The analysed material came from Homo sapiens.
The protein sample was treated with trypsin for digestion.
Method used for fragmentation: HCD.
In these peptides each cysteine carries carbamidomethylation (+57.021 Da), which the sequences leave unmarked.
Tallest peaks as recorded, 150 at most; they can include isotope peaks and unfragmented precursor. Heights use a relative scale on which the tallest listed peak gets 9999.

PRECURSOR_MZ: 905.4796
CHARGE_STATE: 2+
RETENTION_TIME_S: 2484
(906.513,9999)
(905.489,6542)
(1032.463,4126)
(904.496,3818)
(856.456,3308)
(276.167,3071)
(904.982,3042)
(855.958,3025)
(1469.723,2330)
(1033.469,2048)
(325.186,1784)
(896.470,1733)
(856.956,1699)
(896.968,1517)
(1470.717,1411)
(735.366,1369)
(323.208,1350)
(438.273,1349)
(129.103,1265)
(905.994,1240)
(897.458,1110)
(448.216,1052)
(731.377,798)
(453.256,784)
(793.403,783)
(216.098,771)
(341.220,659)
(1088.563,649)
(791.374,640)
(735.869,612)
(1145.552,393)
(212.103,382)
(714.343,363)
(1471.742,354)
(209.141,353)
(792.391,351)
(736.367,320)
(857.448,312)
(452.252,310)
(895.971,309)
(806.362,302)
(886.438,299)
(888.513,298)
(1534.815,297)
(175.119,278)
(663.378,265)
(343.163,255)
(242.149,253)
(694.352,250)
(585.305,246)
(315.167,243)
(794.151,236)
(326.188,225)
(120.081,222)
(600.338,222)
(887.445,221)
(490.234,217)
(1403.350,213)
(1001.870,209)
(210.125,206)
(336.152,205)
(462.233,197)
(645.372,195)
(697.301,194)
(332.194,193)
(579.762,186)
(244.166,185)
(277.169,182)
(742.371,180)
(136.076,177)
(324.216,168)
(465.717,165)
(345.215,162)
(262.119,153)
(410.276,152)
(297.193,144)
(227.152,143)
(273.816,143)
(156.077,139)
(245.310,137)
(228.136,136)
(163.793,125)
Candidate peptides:
* (+42.01)-GKIPNLLPEGSVDGDTR (90%)
Elemental formula: C77H128N22O28
Theoretical neutral mass: 1808.9268 Da
Explained intensity: 46%
Cleavages seen: 10 of 16
Taxon: Homo sapiens
Measured neutral mass: 1808.945 Da
Stretches of unproven order: N5-L6, P8-E9, G10-D13, G14-D15
Marked peaks: y10 1032.463; y16^2+ M+1 856.456; y2 276.167; y16^2+ 855.958; y14 1469.723; y10 M+1 1033.469; internal IPN 325.186; p-18^2+ 896.470; y16^2+ M+2 856.956; p-18^2+ M+1 896.968; y14 M+1 1470.717; y14^2+ 735.366; b3-18 323.208; b4 438.273; y4 448.216; b3 341.220; y14^2+ M+1 735.869; y11 1145.552; internal PN 212.103; y14^2+ M+2 736.367; y8 806.362; y1 175.119; internal IPN M+1 326.188; b2-18 210.125; y2 M+1 277.169; a4 410.276; b2 228.136